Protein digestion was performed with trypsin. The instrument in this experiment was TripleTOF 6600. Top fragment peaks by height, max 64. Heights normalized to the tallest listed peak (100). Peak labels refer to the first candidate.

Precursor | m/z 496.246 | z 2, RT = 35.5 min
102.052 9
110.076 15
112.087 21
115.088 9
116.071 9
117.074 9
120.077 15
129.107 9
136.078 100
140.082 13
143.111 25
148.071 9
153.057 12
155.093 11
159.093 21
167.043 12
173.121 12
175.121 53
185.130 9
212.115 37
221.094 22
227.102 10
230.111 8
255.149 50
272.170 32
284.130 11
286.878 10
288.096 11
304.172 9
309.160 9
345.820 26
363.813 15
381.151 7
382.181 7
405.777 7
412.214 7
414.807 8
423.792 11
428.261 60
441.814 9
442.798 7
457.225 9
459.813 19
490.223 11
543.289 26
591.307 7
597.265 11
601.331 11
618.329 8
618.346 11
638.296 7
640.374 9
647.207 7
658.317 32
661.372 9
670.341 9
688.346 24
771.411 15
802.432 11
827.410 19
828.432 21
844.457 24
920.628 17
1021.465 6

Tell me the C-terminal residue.
R, that is, arginine.

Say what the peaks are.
{"imm(R-17)": 112.087, "imm(Y)": 136.078, "y1": 175.121, "b2": 221.094, "y2-17": 255.149, "y2": 272.170, "y4": 428.261, "y5": 543.289, "y6": 658.317, "y7": 771.411, "y8": 828.432}

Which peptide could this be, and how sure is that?
YGLDDGVPR 99%

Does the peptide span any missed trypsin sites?
The peptide contains none.

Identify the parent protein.
RNA polymerase sigma factor (Cgl1919, Q79VF3), residues 282 to 290.